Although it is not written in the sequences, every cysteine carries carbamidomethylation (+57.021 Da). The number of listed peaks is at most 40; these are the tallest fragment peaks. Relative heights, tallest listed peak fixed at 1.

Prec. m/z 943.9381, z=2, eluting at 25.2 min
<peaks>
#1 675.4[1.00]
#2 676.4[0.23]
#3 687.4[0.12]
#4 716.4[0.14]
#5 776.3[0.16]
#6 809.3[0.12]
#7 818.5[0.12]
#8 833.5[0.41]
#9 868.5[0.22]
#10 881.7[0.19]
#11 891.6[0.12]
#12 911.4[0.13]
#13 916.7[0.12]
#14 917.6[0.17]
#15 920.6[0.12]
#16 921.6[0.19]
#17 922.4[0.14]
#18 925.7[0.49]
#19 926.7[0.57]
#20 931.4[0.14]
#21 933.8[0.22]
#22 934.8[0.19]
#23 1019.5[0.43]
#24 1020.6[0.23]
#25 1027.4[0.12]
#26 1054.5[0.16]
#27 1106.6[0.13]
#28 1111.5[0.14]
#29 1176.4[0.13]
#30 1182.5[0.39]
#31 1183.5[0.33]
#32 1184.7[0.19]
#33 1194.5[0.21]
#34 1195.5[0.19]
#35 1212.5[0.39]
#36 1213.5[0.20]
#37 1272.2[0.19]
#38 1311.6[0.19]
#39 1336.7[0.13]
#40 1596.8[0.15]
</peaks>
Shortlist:
- EIADFEYADGTPSSISGK	90%
PTMs: none
Calculated mass: 1885.8582 Da
Precursor error: +1.9 ppm
Explained intensity: 59%
Bond coverage: 7 of 17
Precursor neutral mass: 1885.862 Da
Fragment assignments:
y7 675.4
y7 isotope 676.4
b6-H2O 687.4
y8 776.3
y9 833.5
b7 868.5
a8 911.4
y10-NH3 931.4
y11 1019.5
y11 isotope 1020.6
b9 1054.5
b10 1111.5
y12 1182.5
y12 isotope 1183.5
b11-H2O 1194.5
b11-H2O isotope 1195.5
b11 1212.5
b11 isotope 1213.5
y13 1311.6
b15 1596.8

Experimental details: Biological source: Leishmania infantum. Recorded for this sample: material: promastigote cells; genotype: parental Cas9 T7 (untagged control); treatment: anti-myc pull-down, no bait (control); extract: anti-myc immunoprecipitate, on-bead tryptic digest. Protease used: trypsin. Mass spectrometer LTQ Orbitrap Velos, fragmentation CID. Fragment tolerance: 0.5 m/z.